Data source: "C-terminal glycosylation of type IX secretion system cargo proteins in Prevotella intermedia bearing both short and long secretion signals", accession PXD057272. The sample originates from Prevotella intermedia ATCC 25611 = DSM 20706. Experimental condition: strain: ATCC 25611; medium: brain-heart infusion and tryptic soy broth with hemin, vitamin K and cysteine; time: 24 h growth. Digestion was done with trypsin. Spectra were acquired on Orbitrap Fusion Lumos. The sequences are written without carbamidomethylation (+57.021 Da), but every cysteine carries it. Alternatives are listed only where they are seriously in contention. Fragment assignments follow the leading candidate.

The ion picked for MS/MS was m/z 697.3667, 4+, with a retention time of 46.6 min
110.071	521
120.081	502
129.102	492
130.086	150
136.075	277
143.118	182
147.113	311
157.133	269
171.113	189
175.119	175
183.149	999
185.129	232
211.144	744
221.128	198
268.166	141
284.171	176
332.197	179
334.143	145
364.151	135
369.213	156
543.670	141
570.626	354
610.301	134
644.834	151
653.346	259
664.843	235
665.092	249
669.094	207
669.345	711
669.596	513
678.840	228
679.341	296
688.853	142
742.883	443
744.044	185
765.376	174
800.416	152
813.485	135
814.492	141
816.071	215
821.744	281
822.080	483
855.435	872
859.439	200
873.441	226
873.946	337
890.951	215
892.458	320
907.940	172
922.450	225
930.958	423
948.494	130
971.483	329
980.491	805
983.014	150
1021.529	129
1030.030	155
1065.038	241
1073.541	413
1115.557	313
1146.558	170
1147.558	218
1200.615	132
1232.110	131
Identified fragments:
110.071 Imm-H
120.081 Imm-F
129.102 y1-H2O
130.086 y1-NH3
136.075 Imm-Y
143.118 internal-IG-CO
147.113 y1
157.133 internal-AL-CO
171.113 internal-IG
183.149 a2
185.129 internal-AL
211.144 b2
268.166 internal-PIG
284.171 y2
334.143 internal-M[+15.9949]SV
610.301 y4
644.834 y21++++
669.094 y22++++
678.840 y10++
679.341 y10++ M+1
742.883 y11++
821.744 y20+++
822.080 y20+++ M+1
859.439 y21+++
873.441 y13++
873.946 y13++ M+1
922.450 y14-NH3++
930.958 y14++
971.483 y15-H2O++
980.491 y15++
1030.030 y16++
1065.038 y17-NH3++
1073.541 y17++
1232.110 y20++
Matches:
#1 LPIGLM[+15.9949]SVVDNFKYQALRDYYHK (very strong, 99%)
PTMs: oxidation on M6; Monoisotopic mass: 2785.4262 Da; Matched intensity: 60%; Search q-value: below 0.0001; Precursor neutral mass: 2785.438 Da